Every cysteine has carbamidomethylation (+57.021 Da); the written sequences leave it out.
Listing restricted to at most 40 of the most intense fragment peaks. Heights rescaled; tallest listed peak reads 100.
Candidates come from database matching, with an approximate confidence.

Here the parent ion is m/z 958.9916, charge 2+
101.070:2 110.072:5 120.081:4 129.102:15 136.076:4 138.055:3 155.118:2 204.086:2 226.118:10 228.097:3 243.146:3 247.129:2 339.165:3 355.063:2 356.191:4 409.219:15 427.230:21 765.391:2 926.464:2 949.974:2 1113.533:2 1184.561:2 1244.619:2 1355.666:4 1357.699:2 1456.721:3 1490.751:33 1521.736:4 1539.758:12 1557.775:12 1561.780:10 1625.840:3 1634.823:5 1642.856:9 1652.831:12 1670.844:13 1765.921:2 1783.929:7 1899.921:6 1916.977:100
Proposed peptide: [Acetyl]-ANKAPSQMERSITTIID
Probability correct: 0.99
Calculated mass: 1915.9673 Da
Precursor error: +0.7 ppm
Matched intensity: 78%
Bond coverage: 8 of 16
Source protein: Protein S100-A9 (S100a9, P31725)
Order not shown by the fragments: A1-N2, P5-I12
Labelled peaks:
* 1916.977 = prec
* 1490.751 = y13
* 427.230 = b4
* 409.219 = b4-H2O
* 1670.844 = b15
* 1539.758 = b14-H2O
* 1557.775 = b14
* 1652.831 = b15-H2O
* 1561.780 = y14
* 1642.856 = a15
* 1783.929 = b16
* 356.191 = b3
* 1355.666 = b12
* 243.146 = internal NK
* 1456.721 = b13
* 339.165 = b3-NH3
* 228.097 = b2
* 1765.921 = b16-H2O
* 101.070 = imm Q
* 247.129 = y2
* 949.974 = prec-H2O++

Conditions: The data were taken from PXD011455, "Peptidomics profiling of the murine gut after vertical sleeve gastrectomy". The origin of the sample is Mus musculus. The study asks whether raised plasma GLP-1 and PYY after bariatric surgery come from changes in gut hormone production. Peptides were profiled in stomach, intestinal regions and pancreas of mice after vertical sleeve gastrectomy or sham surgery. The sample: extract: 80% acetonitrile supernatant, HLB solid phase extraction, reduced and alkylated peptides. Peptides analyzed as is, no protease digest. Acquisition was done on Q Exactive.